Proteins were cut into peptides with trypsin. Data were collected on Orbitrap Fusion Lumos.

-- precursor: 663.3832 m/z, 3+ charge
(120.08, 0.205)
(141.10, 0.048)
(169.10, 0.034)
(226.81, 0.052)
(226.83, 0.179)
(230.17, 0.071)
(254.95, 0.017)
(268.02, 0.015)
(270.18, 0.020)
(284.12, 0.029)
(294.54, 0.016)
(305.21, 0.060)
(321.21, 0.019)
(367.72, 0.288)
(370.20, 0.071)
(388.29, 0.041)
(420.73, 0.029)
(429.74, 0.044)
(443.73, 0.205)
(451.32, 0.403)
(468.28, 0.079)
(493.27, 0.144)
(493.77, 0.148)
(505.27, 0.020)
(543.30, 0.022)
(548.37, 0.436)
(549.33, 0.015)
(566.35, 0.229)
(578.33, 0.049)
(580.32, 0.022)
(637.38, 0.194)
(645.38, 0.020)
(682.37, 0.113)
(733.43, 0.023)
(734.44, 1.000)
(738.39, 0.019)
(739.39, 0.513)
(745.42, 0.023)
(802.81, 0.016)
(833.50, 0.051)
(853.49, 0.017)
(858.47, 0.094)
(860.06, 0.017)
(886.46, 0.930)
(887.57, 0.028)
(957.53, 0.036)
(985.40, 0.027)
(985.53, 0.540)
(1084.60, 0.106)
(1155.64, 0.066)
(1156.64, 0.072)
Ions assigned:
imm. F: 120.08
int. PA-CO: 141.10
int. PA: 169.10
int. VVA: 270.18
int. PAD: 284.12
tag ion: 305.21
y4 2+: 367.72
y1: 451.32
b1: 468.28
y2: 566.35
y3: 637.38
b3: 682.37
y4: 734.44
b4: 739.39
y5: 833.50
a5: 858.47
b5: 886.46
a6: 957.53
b6: 985.53
b7: 1084.60
b8: 1155.64
b8 isotope: 1156.64
Ranked matches:
* [TMTpro]-YVDGFVVAVPADK[TMTpro] - 99%
Intensity explained: 74%; Bond coverage: 11 of 12; Stretches of unproven order: V2-D3